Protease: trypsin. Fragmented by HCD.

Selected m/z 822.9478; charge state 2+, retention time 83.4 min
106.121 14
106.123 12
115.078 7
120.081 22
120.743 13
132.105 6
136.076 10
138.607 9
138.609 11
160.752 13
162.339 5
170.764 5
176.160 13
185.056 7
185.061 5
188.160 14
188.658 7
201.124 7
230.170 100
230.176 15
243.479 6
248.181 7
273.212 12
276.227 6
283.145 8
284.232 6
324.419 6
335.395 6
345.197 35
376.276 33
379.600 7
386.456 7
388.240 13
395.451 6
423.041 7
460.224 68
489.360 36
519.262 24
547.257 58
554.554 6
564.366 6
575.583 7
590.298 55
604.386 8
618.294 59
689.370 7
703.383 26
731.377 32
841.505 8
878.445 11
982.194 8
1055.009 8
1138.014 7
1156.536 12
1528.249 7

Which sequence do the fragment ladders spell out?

Neutral precursor mass: 1643.881 Da, from m/z 822.9478 at charge 2+.

Starting from water plus a proton (19.018), the y series reads from the C-terminus:
y1 376.276: +357.258 = K(+229.16)
y2 489.360: +113.084 = L/I
y3 604.386: +115.026 = D
Beyond the last y ion, up to the whole peptide (MH+): 1040.50 = residues left unassigned

Start at 1.007 (a proton) and follow the b series from the N-terminus:
b1 345.197: +344.190 = D with the terminal +229.16
b2 460.224: +115.027 = D
b3 547.257: +87.033 = S
b4 618.294: +71.037 = A
b5 731.377: +113.083 = L/I
b6 878.445: +147.068 = F
b8 1156.536: +278.091 = tentatively D + Y, or F + M, or M + M(+15.99), order unknown
Delta mass, final b ion to full peptide (MH+ minus water): 470.34 = tentatively K(+229.16) + L/I, order unknown

Across the two ladders, b 878.445 to the complement of y 604.386: 163.06 = Y

(+229.16)-DDSALFYDLK(+229.16) matches; calculated mass 1643.881 Da. The masses do not tell L from I, so that choice is not read from the ladders.

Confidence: very strong
Peak assignments: immonium F = 120.081 | immonium Y = 136.076 | whole tag = 230.170 | b1 = 345.197 | y1 = 376.276 | b2 = 460.224 | y2 = 489.360 | a3 = 519.262 | b3 = 547.257 | a4 = 590.298 | y3 = 604.386 | b4 = 618.294 | a5 = 703.383 | b5 = 731.377 | b6 = 878.445 | b8 = 1156.536